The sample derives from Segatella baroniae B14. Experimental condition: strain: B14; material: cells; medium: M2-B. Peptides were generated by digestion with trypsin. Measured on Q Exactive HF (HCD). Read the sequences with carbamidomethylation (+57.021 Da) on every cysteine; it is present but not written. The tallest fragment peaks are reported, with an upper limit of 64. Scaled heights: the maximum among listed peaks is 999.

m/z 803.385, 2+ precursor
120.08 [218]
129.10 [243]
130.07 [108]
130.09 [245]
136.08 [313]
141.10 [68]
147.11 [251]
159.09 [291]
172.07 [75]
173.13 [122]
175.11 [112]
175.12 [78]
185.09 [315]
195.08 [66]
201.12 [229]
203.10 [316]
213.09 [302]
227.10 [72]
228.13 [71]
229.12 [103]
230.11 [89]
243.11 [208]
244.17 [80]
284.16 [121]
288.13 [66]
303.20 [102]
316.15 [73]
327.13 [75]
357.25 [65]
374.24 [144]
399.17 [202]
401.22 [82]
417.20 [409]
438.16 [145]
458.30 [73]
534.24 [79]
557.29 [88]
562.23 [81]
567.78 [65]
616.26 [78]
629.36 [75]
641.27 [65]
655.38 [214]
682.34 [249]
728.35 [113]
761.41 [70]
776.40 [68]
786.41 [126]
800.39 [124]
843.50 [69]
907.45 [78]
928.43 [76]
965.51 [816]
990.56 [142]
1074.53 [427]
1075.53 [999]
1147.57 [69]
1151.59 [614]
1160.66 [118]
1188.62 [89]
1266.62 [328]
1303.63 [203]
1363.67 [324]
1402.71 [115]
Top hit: AGNPDWYFN[-17.0265]ALAGVK, probability 70% or something else, probability 30%
Precursor neutral mass: 1604.755 Da
Fragment ions:
120.08: Imm-F
129.10: y1-H2O
130.09: y1-NH3
136.08: Imm-Y
147.11: y1
159.09: Imm-W
228.13: internal AGV
243.11: b3
303.20: y3
327.13: internal NPD
374.24: y4
399.17: internal PDW
438.16: b5-NH3
562.23: internal PDWY
567.78: y10-NH3²⁺
641.27: b6
655.38: y7
682.34: y12²⁺
965.51: y9
1151.59: y10
1266.62: y11
1363.67: y12